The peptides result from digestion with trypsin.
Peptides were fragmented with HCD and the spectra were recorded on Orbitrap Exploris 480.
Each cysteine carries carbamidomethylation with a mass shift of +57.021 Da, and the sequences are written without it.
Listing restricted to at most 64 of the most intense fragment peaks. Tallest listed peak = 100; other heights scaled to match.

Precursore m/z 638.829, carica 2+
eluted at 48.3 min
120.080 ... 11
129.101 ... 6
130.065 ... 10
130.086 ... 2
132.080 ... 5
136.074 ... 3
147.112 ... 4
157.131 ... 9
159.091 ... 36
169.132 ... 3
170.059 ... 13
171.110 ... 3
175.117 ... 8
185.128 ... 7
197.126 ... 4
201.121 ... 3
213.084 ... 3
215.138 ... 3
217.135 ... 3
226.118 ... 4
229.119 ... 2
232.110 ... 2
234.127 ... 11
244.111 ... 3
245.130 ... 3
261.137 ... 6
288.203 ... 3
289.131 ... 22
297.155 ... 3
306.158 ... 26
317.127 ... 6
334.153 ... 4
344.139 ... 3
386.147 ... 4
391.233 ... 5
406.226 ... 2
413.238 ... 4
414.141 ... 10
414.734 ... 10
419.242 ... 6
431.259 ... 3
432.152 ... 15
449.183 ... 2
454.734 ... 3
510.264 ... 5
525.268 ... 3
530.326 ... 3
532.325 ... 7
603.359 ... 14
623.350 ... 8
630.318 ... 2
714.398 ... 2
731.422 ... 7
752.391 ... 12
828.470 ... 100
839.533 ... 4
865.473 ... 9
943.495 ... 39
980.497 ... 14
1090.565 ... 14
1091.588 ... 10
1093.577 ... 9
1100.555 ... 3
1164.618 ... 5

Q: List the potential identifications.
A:
1) WFDPQAIMLR (0.99)

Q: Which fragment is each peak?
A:
* 120.080 = Imm-F
* 159.091 = Imm-W
* 175.117 = y1
* 213.084 = int(DP)
* 217.135 = int(IM-28)
* 226.118 = int(PQ)
* 245.130 = int(IM)
* 288.203 = y2
* 297.155 = int(PQA)
* 306.158 = a2
* 334.153 = b2
* 406.226 = y7-17^2
* 414.734 = y7^2
* 419.242 = y3
* 449.183 = b3
* 532.325 = y4
* 603.359 = y5
* 630.318 = precursor-17^2
* 714.398 = y6-17
* 731.422 = y6
* 828.470 = y7
* 943.495 = y8
* 1090.565 = y9
Likely interfering peptide: LALDIEIATYR, 2+, precursor 639.36. Ions: b2 185.128, b4 413.238, y4 510.264, y5 623.350, y6 752.391, y7 865.473, y8 980.497, y9 1093.577, y10 1164.618